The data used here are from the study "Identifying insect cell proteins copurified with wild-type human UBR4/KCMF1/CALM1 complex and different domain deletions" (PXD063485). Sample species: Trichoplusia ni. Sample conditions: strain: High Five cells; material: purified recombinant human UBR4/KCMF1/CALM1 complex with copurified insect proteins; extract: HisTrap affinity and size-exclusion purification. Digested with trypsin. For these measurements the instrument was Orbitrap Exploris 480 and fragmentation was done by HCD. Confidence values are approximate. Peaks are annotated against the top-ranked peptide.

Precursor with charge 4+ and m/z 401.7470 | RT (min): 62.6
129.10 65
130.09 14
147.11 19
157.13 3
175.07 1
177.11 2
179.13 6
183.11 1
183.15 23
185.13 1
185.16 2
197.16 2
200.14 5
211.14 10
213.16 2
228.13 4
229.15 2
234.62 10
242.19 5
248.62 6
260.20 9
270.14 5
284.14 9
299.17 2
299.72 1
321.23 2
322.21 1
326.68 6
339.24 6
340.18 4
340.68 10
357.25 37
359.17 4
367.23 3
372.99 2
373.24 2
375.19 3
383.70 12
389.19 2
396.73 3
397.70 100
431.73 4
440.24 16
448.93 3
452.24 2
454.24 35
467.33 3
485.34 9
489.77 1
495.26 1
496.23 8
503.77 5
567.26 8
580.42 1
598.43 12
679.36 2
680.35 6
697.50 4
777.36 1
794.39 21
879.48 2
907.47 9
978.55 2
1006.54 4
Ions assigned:
b7++	397.70
y1-H2O	129.10
y3	357.25
b8++	454.24
internal PI-CO	183.15
b7	794.39
y1	147.11
y1-NH3	130.09
y5	598.43
b6++	340.68
internal PI	211.14
y2	260.20
b5++	284.14
b8	907.47
y4	485.34
b4	496.23
b5	567.26
b6	680.35
y3-H2O	339.24
b4++	248.62
y3++	179.13
y2-H2O	242.19
internal LN-CO	200.14
b9++	503.77
internal LN	228.13
y6	697.50
b9	1006.54
b3	359.17
y4-H2O	467.33
internal AL-CO	157.13
b12+++	448.93
internal LV-CO	185.16
a8	879.48
y13++++ 13C	373.24
b7-NH3++	389.19
a9	978.55
internal ALN	299.17
y13++++	372.99
internal LV	213.16
internal SRHA	452.24
y5++	299.72
internal AL	185.13
b9-NH3++	495.26
b7-NH3	777.36
a2	175.07
Plausible peptides:
1) DSRHALNLVLKPIK - very high
Error: +1.2 ppm
Source protein: Uncharacterized protein LOC113494730 (LOC113494730, A0A7E5VL01)
Taxon: Trichoplusia ni
Neutral mass: 1602.959 Da